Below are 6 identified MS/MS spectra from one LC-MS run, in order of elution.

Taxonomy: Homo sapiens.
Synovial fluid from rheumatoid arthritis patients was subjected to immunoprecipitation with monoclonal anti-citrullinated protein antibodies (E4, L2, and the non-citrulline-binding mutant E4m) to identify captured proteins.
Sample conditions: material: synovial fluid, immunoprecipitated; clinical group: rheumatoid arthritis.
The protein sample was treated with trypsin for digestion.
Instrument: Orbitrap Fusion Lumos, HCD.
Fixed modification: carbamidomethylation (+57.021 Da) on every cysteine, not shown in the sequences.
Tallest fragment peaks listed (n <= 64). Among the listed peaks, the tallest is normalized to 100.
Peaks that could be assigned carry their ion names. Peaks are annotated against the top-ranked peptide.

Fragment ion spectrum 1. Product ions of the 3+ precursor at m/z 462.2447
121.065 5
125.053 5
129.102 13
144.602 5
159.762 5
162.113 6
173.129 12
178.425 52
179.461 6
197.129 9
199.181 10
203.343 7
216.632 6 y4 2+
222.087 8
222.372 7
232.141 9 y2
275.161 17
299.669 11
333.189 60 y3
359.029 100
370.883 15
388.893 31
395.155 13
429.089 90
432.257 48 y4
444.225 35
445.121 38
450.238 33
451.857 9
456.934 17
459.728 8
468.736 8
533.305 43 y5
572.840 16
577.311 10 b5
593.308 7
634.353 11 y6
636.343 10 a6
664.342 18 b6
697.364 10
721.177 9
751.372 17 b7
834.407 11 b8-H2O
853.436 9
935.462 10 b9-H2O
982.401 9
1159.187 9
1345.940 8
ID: SYRGISSTTVTGR (confidence 99%)
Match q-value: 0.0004 | Protein: Apolipoprotein(a) (LPA, P08519) | Precursor neutral mass: 1383.712 Da

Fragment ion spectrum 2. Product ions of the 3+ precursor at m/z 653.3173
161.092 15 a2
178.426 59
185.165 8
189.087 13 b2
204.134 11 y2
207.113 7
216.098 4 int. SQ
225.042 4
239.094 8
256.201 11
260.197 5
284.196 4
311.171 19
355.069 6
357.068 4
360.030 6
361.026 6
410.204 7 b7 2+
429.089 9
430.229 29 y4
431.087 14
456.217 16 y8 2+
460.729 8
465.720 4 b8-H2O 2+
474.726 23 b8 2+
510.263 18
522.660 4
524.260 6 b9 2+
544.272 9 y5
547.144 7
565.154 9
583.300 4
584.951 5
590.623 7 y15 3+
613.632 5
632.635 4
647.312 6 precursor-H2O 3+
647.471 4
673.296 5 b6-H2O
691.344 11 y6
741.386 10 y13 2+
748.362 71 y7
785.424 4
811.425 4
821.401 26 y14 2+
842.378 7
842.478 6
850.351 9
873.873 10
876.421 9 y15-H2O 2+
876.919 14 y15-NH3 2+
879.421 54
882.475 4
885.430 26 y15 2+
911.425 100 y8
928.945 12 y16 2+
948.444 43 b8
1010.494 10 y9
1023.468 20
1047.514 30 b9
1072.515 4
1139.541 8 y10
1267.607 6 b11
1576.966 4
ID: TSQCTLKEVYGFNPEGK (confidence 99%)
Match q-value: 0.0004 | Protein: Apolipoprotein B-100 (APOB, P04114) | Precursor neutral mass: 1956.930 Da

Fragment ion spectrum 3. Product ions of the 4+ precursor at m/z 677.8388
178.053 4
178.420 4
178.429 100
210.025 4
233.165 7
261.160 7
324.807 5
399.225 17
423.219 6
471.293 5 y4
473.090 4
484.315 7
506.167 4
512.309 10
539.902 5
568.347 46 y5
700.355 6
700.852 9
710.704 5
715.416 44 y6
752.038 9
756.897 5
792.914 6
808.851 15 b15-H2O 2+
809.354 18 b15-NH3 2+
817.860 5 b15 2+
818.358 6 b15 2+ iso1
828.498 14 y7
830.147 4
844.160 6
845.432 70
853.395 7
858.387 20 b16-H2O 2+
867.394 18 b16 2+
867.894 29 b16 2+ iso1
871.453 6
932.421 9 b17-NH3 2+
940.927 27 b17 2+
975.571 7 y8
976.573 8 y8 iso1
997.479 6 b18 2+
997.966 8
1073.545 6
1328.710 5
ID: ECHKCPAPNLEGGPSVFIFPPNIK (confidence 90%)
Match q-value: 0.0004 | Precursor neutral mass: 2707.326 Da

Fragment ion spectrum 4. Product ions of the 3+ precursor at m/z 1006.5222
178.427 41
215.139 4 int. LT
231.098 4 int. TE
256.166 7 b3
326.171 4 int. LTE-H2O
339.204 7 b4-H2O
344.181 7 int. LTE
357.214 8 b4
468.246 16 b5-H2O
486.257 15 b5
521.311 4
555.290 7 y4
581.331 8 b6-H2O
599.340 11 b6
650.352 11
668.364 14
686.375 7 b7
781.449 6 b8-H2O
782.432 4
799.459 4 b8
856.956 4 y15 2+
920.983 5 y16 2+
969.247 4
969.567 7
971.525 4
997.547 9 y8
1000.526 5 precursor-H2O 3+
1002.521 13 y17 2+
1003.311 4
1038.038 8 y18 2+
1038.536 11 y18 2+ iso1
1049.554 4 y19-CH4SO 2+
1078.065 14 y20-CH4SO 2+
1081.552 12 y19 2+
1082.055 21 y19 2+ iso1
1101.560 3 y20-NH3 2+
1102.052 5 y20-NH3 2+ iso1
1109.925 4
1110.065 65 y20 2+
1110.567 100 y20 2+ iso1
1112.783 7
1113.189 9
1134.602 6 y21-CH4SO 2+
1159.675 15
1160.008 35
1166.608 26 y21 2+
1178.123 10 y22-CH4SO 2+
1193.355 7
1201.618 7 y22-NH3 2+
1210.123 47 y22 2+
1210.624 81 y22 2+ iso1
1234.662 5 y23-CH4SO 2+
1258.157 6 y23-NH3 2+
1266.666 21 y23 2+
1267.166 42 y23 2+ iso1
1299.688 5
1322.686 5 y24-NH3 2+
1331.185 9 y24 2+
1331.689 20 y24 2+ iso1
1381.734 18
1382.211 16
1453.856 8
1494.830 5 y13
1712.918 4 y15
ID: AALTELSLGSAYQAM(ox)ILGVDSKNIFNFK (confidence 90%)
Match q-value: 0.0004 | Protein: Apolipoprotein B-100 (APOB, P04114) | Precursor neutral mass: 3016.545 Da

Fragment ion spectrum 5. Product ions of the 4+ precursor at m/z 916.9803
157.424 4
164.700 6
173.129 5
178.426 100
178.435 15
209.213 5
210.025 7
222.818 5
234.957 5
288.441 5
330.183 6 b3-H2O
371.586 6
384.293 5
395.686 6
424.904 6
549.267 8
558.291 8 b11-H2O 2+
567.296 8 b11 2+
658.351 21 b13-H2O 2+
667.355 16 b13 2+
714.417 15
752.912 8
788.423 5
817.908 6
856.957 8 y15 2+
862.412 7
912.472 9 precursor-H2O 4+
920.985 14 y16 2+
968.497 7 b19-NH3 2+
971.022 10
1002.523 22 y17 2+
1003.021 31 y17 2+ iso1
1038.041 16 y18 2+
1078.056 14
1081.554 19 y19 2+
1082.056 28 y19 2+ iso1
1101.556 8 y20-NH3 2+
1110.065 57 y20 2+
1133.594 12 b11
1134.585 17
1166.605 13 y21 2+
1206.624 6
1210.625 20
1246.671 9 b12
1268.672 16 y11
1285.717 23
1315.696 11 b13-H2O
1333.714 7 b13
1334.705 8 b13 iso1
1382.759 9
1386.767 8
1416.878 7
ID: FSLDGKAALTELSLGSAYQAM(ox)ILGVDSKNIFNFK (confidence 90%)
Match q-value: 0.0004 | Protein: Apolipoprotein B-100 (APOB, P04114) | Precursor neutral mass: 3663.892 Da

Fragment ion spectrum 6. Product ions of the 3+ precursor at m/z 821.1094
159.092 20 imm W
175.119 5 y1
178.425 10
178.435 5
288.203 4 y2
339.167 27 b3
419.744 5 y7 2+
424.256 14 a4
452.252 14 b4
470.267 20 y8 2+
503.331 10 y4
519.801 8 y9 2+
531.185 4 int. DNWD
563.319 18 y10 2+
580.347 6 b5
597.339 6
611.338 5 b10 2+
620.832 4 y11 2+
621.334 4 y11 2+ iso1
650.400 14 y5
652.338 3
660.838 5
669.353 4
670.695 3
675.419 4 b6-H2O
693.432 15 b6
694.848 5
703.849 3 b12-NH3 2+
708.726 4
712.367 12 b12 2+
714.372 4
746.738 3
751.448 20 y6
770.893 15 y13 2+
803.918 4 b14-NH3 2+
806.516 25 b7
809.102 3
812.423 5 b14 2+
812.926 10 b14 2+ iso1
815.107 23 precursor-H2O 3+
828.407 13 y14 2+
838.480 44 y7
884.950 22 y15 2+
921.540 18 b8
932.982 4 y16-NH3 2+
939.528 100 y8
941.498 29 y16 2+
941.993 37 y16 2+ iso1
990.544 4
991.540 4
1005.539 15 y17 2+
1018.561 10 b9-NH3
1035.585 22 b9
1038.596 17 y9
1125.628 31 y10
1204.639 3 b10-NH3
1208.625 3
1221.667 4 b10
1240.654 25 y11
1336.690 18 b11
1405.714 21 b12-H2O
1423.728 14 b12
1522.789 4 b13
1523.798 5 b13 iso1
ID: (pyro)-QLNLKLLDNWDSVTSTFSKLR (confidence 99%)
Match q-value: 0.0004 | Protein: Apolipoprotein A-I (APOA1, P02647) | Precursor neutral mass: 2460.306 Da